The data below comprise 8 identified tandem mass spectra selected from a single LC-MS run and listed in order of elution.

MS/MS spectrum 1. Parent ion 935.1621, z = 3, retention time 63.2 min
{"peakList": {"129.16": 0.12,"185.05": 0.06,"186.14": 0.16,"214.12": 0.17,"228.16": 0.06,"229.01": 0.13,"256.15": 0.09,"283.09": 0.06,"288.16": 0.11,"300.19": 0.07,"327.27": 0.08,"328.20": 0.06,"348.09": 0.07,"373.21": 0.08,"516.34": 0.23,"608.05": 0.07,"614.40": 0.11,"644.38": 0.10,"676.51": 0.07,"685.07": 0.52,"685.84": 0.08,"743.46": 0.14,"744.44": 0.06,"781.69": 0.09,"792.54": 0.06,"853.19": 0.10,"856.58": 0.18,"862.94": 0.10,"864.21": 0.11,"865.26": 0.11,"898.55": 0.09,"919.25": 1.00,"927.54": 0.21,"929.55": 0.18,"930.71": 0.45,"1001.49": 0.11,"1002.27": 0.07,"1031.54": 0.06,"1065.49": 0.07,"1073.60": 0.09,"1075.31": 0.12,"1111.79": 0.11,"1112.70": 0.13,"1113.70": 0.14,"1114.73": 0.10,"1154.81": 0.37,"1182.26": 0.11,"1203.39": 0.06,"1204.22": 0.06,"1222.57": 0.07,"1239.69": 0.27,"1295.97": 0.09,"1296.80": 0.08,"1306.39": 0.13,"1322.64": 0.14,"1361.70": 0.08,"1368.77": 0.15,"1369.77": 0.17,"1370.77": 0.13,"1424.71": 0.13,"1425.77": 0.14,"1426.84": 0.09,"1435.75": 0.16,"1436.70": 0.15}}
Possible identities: {"NVLSAAVHQSEEGLPGTWAIVKPGNTK": 0.99}
Modified residues: none
Elemental formula: C124H199N35O39
Precursor error: -0.7 ppm
Backbone bonds with an ion: 13 of 26
Fragment assignments:
129.16	y1-18
186.14	a2
214.12	b2
327.27	b3
516.34	y5
608.05	y11^2
644.38	y6
685.07	y13^2
743.46	y7
744.44	y7+i
792.54	b8
856.58	y8
864.21	y25^3
927.54	y9
929.55	precursor-18^3
1075.31	y20^2
1113.70	y10
1114.73	y10+i
1295.97	y25^2
1322.64	b13
1368.77	y13
1435.75	b14
1436.70	b14+i

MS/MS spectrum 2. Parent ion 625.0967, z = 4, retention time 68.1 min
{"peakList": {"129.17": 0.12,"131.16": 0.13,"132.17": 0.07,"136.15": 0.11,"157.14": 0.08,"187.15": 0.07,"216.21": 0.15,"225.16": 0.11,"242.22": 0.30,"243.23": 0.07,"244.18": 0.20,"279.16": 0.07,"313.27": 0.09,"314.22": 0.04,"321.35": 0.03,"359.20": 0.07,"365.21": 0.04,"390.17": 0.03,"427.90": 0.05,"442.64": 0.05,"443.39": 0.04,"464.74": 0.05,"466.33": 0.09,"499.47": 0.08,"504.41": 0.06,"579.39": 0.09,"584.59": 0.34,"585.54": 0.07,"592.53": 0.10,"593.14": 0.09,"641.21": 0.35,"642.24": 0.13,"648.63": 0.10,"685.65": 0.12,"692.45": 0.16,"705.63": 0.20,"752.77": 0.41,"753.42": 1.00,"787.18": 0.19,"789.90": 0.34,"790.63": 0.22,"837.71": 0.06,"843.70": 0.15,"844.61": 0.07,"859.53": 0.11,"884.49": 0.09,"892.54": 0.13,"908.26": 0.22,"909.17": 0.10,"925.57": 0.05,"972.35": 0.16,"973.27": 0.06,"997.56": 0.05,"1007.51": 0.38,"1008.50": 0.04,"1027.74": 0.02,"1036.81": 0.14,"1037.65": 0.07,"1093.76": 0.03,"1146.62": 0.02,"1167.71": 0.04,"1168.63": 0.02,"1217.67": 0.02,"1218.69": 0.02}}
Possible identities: {"LQAIEKELYELGLLKDHSLER": 0.99}
Modified residues: none
Elemental formula: C112H185N29O35
Precursor error: -0.4 ppm
Backbone bonds with an ion: 14 of 20
Fragment assignments:
136.15	Y immonium
157.14	y1-18 or b3^2
225.16	b2-17
242.22	b2
313.27	b3
321.35	y5^2
390.17	y10^3
427.90	y11^3
442.64	y7^2
499.47	y8^2
504.41	y4
584.59	y10^2
641.21	y5 or y11^2
648.63	y16^3
705.63	y12^2
752.77	y19^3
787.18	y13^2
843.70	y14^2
884.49	y7
908.26	y15^2
925.57	b8
972.35	y16^2
1027.74	y17-18^2
1036.81	y17^2
1167.71	y10
1168.63	y10+i
1217.67	b10
1218.69	b10+i

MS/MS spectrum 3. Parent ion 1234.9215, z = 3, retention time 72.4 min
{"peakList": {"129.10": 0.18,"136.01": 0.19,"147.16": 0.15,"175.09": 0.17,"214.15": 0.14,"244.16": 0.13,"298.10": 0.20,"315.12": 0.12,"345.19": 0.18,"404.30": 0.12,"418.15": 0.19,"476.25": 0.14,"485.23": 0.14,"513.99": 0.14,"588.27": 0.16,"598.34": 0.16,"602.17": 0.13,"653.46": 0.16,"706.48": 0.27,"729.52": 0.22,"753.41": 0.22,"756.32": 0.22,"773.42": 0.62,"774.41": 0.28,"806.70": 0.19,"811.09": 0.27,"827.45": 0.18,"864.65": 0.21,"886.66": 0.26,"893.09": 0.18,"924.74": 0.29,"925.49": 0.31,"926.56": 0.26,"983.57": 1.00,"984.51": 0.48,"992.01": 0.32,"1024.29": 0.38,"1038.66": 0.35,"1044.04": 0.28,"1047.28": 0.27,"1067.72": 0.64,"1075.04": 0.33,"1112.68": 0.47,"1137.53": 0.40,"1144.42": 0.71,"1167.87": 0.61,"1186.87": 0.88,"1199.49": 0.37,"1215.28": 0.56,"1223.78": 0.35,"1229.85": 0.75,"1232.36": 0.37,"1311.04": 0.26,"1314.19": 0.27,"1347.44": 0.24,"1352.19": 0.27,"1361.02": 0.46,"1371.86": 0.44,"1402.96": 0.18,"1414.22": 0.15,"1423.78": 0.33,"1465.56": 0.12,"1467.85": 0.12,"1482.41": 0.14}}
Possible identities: {"VNTTEEENFKQHYIDLNEEEQEPLPAELCLK": 0.90}
Modified residues: none
Elemental formula: C161H248N40O58S
Precursor error: +0.5 ppm
Backbone bonds with an ion: 14 of 30
Fragment assignments:
129.10	y1-18
136.01	Y immonium
147.16	y1
214.15	b2
298.10	b3-17
315.12	b3
345.19	y3-18
476.25	y4
588.27	y5-17
729.52	b12^2
756.32	y7-17
773.42	y7
774.41	y7+i
811.09	b13^2
864.65	b21^3
886.66	y8
924.74	b15^2
983.57	y9
984.51	y9+i
1038.66	b17^2
1112.68	y10
1167.87	b19^2
1232.36	b20^2
1361.02	b22^2
1465.56	b24^2

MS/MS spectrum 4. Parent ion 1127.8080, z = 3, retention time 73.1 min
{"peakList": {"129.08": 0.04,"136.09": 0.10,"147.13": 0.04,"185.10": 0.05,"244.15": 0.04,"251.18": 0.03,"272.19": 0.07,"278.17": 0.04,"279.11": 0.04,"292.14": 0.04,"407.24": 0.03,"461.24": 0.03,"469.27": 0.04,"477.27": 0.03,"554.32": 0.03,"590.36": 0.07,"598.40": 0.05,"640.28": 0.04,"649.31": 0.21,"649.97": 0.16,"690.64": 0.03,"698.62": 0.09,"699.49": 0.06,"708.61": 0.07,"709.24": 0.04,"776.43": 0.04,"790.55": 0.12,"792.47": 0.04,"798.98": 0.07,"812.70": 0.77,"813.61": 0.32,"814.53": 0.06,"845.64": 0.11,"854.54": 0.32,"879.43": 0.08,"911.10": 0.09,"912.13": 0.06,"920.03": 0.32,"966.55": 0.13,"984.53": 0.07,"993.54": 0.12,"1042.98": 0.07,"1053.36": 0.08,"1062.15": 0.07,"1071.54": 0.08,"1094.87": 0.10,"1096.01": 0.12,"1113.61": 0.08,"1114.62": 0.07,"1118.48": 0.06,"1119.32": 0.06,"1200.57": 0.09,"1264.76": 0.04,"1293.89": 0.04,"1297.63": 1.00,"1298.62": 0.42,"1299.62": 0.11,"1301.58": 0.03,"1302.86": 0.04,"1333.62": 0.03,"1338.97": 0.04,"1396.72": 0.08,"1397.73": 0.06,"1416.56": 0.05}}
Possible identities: {"RSPQENEDDDDDYQMFVPSFSSSDLNSTR": 0.99}
Modified residues: none
Elemental formula: C139H205N39O58S
Precursor error: +0.3 ppm
Backbone bonds with an ion: 18 of 28
Fragment assignments:
129.08	a1
136.09	Y immonium
244.15	b2
469.27	b4
477.27	y4
590.36	y5
598.40	b5
649.31	y12^2
790.55	b13^2
792.47	y7
845.64	b14-18^2
854.54	b14^2
879.43	y8
911.10	b15-18^2
920.03	b15^2
966.55	y9
984.53	b16-18^2
993.54	b16^2
1042.98	b17^2
1071.54	b9
1113.61	y10
1114.62	y10+i
1200.57	y11
1297.63	y12
1298.62	y12+i
1301.58	b11
1396.72	y13
1397.73	y13+i
1416.56	b12

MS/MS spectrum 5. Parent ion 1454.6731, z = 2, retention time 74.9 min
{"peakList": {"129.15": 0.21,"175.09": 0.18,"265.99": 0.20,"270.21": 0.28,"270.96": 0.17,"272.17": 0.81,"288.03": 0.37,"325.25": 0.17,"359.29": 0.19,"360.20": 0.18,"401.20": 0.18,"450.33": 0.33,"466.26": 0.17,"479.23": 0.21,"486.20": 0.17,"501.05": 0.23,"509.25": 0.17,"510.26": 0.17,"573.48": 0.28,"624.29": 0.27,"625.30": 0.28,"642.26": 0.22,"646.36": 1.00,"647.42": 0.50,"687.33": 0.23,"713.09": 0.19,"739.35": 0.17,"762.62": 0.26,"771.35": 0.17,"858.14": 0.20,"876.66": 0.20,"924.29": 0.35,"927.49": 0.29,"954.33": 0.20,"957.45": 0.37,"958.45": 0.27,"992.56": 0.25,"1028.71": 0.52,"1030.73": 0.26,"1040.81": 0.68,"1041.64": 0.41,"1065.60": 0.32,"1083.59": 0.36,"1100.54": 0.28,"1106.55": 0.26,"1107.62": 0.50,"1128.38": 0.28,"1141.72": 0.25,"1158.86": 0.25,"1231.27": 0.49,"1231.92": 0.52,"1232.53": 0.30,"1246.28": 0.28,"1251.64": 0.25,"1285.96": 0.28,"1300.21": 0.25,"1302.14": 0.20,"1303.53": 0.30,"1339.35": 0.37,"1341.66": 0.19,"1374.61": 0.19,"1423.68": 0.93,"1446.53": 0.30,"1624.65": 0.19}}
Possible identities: {"ETFTYEWTVPKEM[Oxidation]GPTYADPVCLSK": 0.90}
Modified residues: oxidation on M13
Elemental formula: C132H194N28O42S2
Precursor error: -1.0 ppm
Backbone bonds with an ion: 7 of 24
Fragment assignments:
129.15	y1-18
450.33	y4
479.23	b4
624.29	b5-18
642.26	b5
646.36	y6
647.42	y6+i
771.35	b6
876.66	y16^2
957.45	b7
958.45	b7+i
1446.53	precursor-17^2

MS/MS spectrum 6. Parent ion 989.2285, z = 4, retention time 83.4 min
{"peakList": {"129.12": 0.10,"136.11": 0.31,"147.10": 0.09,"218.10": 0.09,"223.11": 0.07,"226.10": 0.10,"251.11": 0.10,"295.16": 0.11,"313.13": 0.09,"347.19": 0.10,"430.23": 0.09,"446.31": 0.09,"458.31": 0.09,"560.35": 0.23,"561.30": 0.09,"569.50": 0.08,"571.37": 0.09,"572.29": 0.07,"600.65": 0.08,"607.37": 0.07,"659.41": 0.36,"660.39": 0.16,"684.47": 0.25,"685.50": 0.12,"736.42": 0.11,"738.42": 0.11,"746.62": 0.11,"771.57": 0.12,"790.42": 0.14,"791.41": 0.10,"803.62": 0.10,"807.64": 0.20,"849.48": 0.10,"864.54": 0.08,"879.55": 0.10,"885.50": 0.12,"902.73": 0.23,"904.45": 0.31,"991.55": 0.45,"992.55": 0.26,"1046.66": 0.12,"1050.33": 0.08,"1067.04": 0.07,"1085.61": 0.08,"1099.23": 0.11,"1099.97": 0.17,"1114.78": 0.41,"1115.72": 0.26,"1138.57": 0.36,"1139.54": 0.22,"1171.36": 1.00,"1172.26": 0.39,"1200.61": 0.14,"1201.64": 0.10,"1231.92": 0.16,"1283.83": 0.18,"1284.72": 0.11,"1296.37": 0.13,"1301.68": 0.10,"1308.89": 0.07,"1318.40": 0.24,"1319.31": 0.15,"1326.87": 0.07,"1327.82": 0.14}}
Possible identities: {"KQNSLLSEGQDYELEEVQHIPQSYFSNMVNVEAK": 0.99}
Modified residues: none
Elemental formula: C172H265N45O60S
Precursor error: +1.5 ppm
Backbone bonds with an ion: 23 of 33
Fragment assignments:
129.12	y1-18 or b2^2
136.11	Y immonium
147.10	y1
218.10	y2
347.19	y3
430.23	a4
446.31	y4
458.31	b4
560.35	y5
561.30	y5+i
571.37	b5
600.65	b11^2
659.41	y6
660.39	y6+i
684.47	b6
685.50	b6+i
771.57	b7
790.42	y7
803.62	b14^2
807.64	y14^2 or b21-18^3
904.45	y8
991.55	y9
992.55	y9+i
1085.61	b10
1099.23	b28^3
1114.78	b19^2
1138.57	y10
1139.54	y10+i
1171.36	b20^2
1200.61	b11
1201.64	b11+i
1231.92	y21^2
1283.83	b22^2
1296.37	y22^2
1301.68	y11
1318.40	b23-18^2

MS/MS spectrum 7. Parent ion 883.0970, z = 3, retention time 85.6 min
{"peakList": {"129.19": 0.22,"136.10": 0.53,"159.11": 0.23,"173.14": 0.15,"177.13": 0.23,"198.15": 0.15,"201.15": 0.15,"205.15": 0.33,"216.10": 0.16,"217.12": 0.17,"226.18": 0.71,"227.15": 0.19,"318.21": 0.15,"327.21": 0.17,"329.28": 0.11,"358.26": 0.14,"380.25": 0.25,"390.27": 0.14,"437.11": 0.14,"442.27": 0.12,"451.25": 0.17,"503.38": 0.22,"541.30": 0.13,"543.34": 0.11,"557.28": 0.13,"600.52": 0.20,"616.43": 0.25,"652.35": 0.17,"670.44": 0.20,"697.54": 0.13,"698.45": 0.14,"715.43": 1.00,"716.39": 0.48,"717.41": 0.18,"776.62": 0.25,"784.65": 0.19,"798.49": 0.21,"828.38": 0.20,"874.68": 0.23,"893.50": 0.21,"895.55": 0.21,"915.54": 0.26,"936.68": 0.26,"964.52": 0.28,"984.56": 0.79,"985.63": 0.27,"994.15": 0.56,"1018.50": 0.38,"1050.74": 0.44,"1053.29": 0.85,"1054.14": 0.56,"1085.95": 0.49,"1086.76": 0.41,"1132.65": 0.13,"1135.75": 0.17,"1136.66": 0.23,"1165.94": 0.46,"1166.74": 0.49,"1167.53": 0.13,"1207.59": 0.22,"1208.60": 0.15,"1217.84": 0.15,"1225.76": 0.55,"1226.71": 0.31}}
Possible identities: {"GFLPQPQQKDFDDLCSLPDLNEK": 0.90}
Modified residues: none
Elemental formula: C117H179N29O39S
Precursor error: +2.1 ppm
Backbone bonds with an ion: 9 of 22
Fragment assignments:
129.19	y1-18
177.13	a2
205.15	b2
318.21	b3
358.26	y6^2
390.27	y3
503.38	y4
543.34	b5
698.45	y6-17
715.43	y6
716.39	y6+i
828.38	y7
915.54	y8
1018.50	y9
1053.29	y18^2
1165.94	y20^2

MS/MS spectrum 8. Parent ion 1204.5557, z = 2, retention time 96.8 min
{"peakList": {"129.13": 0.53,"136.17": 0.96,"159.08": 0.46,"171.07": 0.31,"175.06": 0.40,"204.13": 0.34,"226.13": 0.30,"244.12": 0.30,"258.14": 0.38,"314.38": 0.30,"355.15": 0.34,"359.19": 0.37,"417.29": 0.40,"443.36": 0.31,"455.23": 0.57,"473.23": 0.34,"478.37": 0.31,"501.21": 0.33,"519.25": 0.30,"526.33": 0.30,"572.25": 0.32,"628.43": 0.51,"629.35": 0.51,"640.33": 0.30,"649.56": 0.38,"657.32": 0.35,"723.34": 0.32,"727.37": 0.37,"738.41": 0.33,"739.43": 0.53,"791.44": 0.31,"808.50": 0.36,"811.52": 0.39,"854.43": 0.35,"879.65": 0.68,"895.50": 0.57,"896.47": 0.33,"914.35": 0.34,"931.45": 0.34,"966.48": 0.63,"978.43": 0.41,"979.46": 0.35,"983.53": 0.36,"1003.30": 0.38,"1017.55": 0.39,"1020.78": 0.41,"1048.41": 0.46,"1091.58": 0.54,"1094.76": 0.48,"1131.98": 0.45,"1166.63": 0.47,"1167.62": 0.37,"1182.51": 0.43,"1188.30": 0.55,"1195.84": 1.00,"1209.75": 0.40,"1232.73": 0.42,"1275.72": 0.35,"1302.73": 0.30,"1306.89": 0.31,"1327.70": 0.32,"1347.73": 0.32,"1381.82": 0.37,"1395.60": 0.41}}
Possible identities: {"QETLANVSAVNYDFEEEFFR": 0.90}
Modified residues: none
Elemental formula: C108H154N26O37
Precursor error: +0.0 ppm
Backbone bonds with an ion: 8 of 19
Fragment assignments:
136.17	Y immonium
175.06	y1
258.14	b2
359.19	b3
455.23	b4-17
526.33	b5-17
640.33	b6-17
657.32	b6
727.37	y5
738.41	b7-18
914.35	b9
1003.30	y7
1195.84	precursor-18^2
1395.60	y10

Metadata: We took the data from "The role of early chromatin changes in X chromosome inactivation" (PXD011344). Source organism: Mus musculus. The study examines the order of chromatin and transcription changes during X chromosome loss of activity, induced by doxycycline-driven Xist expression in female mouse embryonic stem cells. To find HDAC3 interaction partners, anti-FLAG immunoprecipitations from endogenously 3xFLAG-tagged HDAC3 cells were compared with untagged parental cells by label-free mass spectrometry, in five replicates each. Recorded for this sample: strain: TX1072 female embryonic stem cell line or derived clone; material: embryonic stem cell nuclear extract; extract: anti-FLAG immunoprecipitation, on-bead digest. Digest: trypsin. Tandem mass spectra were obtained on Orbitrap Fusion by means of HCD fragmentation. Fragment tolerance: 0.5 m/z.